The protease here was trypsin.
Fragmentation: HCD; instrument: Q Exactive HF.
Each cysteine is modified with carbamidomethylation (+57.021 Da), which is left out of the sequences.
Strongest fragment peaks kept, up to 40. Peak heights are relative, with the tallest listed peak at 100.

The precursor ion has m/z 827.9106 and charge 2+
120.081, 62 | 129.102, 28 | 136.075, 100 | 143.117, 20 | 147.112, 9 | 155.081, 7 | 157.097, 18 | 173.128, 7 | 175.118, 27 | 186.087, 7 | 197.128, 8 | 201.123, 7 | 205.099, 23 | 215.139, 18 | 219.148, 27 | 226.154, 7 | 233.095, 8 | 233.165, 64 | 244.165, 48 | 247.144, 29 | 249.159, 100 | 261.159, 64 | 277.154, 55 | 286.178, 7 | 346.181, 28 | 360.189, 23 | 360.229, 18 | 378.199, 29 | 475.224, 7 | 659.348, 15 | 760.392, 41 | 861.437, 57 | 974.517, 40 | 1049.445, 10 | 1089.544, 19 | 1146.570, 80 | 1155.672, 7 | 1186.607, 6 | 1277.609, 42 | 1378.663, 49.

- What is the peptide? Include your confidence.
  YLTMGDLTTALEGNR
Confidence in the match: very strong, 99%

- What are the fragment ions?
  175.118: y1 | 346.181: y3 | 475.224: y4 | 659.348: y6 | 760.392: y7 | 861.437: y8 | 974.517: y9 | 1089.544: y10 | 1146.570: y11 | 1277.609: y12 | 1378.663: y13 | 277.154: b2 | 378.199: b3 | 360.189: b3-18 | 249.159: a2 | 197.128: int(LT-18) | 205.099: int(TM-28) | 215.139: int(LT) | 233.095: int(TM) | 136.075: immonium Y

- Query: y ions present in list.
  y1, y3, y4, y6, y7, y8, y9, y10, y11, y12 and y13.

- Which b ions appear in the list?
  b2 and b3.